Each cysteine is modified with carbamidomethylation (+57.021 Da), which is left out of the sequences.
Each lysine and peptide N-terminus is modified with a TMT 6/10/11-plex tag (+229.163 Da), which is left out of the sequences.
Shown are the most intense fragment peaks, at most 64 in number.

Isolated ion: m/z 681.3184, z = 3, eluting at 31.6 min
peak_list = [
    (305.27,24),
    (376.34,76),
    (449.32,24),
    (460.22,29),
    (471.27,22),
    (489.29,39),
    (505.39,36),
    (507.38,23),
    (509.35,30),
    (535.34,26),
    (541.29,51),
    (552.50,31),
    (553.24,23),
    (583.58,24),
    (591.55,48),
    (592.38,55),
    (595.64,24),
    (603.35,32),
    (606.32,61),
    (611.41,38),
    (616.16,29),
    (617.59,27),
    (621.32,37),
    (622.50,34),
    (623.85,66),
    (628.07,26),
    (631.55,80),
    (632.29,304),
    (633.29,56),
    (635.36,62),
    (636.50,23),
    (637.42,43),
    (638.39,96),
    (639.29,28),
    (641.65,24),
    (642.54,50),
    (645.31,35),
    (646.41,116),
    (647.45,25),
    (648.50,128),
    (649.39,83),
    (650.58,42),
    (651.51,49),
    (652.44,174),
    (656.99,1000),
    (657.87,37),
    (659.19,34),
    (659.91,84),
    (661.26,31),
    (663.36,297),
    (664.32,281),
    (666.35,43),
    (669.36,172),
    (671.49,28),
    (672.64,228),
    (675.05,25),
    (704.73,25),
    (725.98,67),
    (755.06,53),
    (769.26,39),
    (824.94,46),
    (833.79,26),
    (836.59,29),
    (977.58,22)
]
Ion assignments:
376.34 y(1)+
505.39 y(2)+
592.38 y(3)+
632.29 b(4)+
977.58 b(7)+
646.41 y(10)-H2O++
659.91 b(10)-H2O++
633.29 b(4)+ 13C
Possible identities:
#1 ATETTDEDEDGGSEK | probable, 90%
Elemental formula: C76[13C]8H134N18[15N]2O38; Calculated mass: 2040.9377 Da; Precursor error: -2.1 ppm; Matched intensity: 15%; Cleavages seen: 5 of 14; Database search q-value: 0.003; Protein: Lysine-specific histone demethylase 2 (KDM1B, Q8NB78); Position in protein: 34-48; Neutral mass: 2040.933 Da; Order taken from the database: A1-T4, T5-E7, D8-G12

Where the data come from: organism=Homo sapiens. Protein digestion was performed with trypsin. Precursors were fragmented using CID; instrument: Orbitrap Fusion Lumos. Fragment masses are of low resolution, good to about 0.5 m/z.